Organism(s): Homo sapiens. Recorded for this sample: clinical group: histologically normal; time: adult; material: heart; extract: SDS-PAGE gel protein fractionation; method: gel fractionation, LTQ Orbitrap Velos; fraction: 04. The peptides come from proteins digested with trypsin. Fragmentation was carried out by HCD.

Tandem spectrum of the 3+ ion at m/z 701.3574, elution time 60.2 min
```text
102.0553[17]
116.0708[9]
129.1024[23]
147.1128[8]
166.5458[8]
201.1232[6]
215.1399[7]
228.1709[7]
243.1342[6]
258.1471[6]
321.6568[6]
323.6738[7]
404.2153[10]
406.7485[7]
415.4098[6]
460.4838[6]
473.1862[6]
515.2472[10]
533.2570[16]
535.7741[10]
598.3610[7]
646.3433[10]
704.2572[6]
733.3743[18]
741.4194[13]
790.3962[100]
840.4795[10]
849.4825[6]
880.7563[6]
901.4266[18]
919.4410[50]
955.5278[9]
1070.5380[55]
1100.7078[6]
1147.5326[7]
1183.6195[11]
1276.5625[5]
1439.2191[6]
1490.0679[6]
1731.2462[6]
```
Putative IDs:
1) IKLEQQ[+0.9840]VDDLEGSLEQEK (50%)
2) IKLEQ[+0.9840]QVDDLEGSLEQEK (45%)
Same sequence; the site is what is uncertain.
Measured neutral mass: 2101.050 Da
Annotated peaks (first sequence):
- y1, 147.11
- y3, 404.22
- y4, 533.26
- y5, 646.34
- y5^2, 323.67
- y6, 733.37
- y7, 790.40
- y8, 919.44
- y10, 1147.53
- b6, 741.42
- b7, 840.48
- b9, 1070.54
- b9^2, 535.77
- b10, 1183.62
- y1-H2O, 129.10
- y2-H2O, 258.15
- y4-H2O, 515.25
- y8-H2O, 901.43
- internal SL, 201.12
- internal LE-CO, 215.14
- internal LE, 243.13
- internal DDLE, 473.19
- E immonium, 102.06